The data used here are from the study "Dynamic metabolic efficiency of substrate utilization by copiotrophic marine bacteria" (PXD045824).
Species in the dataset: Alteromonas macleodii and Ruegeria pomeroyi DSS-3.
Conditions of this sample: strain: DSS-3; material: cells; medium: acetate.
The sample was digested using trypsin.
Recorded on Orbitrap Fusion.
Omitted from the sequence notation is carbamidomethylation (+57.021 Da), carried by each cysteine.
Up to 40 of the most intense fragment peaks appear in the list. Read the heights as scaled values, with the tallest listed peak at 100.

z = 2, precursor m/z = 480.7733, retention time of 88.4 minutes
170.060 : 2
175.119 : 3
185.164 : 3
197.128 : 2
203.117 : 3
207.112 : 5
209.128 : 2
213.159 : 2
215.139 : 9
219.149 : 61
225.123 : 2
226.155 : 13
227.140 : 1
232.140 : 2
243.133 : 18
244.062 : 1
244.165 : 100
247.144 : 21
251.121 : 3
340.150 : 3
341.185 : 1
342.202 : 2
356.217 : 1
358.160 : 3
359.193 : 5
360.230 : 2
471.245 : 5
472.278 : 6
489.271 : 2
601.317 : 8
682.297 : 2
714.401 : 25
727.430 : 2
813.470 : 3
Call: FVIEIDPK, 0.99
Chemical formula: C46H73N9O13; Calculated monoisotopic mass: 959.5328 Da; Error: -0.8 ppm; Matched intensity: 92%; Backbone bonds with an ion: 6 of 7; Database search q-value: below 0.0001; From protein: Iron-sulfur cluster carrier protein (SPO1803, Q5LSG5); Residues: 41-48; Taxon: Ruegeria pomeroyi; Residues whose order the peaks leave open: P7-K8
Fragment annotation: 185.164 = VI-CO internal, 213.159 = VI internal, 215.139 = IE-CO internal, 219.149 = a2, 225.123 = IE-H2O internal, 226.155 = y2-H2O, 227.140 = y2-NH3, 243.133 = IE internal, 244.165 = y2, 247.144 = b2, 340.150 = EID-H2O internal, 341.185 = y3-H2O, 342.202 = VIE internal, 356.217 = IEI internal, 358.160 = EID internal, 359.193 = y3, 360.230 = b3, 471.245 = IEID internal, 472.278 = y4, 489.271 = b4, 601.317 = y5, 714.401 = y6, 813.470 = y7